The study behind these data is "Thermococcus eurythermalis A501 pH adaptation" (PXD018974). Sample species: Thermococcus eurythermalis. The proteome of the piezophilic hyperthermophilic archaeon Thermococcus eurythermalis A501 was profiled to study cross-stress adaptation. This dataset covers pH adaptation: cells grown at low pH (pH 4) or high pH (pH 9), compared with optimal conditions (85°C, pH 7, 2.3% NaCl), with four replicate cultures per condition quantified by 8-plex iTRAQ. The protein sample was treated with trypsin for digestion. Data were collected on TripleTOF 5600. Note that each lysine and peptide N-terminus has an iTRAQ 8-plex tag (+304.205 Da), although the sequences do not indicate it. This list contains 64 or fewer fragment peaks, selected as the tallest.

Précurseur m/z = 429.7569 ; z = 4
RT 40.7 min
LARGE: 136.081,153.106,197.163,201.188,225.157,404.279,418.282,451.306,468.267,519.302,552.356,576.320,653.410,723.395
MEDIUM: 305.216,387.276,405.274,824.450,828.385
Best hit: VDGIFNITTK (high, 98%)
Theoretical neutral mass: 1715.0079 Da
Intensity explained: 33%
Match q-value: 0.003
Species: Thermococcus eurythermalis
Residues whose order the peaks leave open: I4-I7
Peak assignments: y1 at 451.306 | y2 at 552.356 | y3 at 653.410 | b1 at 404.279 | b2 at 519.302 | b3 at 576.320